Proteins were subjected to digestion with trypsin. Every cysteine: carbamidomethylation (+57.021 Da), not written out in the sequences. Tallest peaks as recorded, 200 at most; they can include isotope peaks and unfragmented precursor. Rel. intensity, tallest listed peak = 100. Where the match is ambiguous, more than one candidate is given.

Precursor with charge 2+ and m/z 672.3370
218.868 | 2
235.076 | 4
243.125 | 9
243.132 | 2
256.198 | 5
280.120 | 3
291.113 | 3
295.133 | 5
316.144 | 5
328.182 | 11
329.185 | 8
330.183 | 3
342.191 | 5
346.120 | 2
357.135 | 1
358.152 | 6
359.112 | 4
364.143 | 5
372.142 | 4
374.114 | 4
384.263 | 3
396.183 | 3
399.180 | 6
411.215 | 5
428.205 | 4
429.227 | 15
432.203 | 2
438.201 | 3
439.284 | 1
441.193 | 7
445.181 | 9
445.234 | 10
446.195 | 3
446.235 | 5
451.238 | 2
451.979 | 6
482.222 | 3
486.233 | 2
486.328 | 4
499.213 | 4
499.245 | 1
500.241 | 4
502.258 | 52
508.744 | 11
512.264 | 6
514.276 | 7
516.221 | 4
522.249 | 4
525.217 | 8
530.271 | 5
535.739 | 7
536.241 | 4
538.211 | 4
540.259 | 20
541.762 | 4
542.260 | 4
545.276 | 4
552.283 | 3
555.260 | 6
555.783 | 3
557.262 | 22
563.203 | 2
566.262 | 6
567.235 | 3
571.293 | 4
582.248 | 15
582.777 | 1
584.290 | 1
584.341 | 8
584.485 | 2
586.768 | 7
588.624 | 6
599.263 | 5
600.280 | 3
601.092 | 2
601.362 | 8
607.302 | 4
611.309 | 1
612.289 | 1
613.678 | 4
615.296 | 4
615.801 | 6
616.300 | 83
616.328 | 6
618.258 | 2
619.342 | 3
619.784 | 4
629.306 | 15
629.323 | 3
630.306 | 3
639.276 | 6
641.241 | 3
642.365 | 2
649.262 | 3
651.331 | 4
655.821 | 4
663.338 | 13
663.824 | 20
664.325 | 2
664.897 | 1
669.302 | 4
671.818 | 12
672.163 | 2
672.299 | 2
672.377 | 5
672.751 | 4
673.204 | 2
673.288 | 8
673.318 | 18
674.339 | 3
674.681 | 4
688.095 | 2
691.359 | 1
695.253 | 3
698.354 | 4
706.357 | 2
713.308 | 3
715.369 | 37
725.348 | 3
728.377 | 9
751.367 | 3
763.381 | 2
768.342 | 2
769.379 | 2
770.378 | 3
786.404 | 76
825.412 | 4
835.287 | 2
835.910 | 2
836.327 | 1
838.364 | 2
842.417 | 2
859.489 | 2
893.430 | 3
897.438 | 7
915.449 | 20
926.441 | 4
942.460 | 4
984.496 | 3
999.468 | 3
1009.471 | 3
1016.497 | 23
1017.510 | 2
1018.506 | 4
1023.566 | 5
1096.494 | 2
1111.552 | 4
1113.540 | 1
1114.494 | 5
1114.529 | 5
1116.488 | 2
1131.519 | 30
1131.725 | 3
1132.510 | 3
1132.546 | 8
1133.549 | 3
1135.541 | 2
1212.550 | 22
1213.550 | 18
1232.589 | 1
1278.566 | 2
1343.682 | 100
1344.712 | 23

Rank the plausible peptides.
IVDTEAVNGPSNK
Posterior probability: 99%

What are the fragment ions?
445.234 is y4 | 502.258 is y5 | 616.300 is y6 | 715.369 is y7 | 786.404 is y8 | 915.449 is y9 | 1016.497 is y10 | 508.744 is y10²⁺ | 1131.519 is y11 | 566.262 is y11²⁺ | 615.801 is y12²⁺ | 328.182 is b3 | 429.227 is b4 | 629.306 is b6 | 728.377 is b7 | 842.417 is b8 | 330.183 is y3-H2O | 428.205 is y4-NH3 | 599.263 is y6-NH3 | 698.354 is y7-NH3 | 769.379 is y8-NH3 | 897.438 is y9-H2O | 999.468 is y10-NH3 | 500.241 is y10-NH3²⁺ | 1114.494 is y11-NH3 | 557.262 is y11-H2O²⁺ | 411.215 is b4-H2O | 540.259 is b5-H2O | 611.309 is b6-H2O | 663.338 is prec-H2O²⁺ | 663.824 is prec-NH3²⁺ | 346.120 is int DTE | 446.235 is y4 13C | 630.306 is b6 13C | 664.325 is prec-NH3²⁺ 13C

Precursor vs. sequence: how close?
With a calculated m/z of 672.3437, the error comes to -10.0 ppm.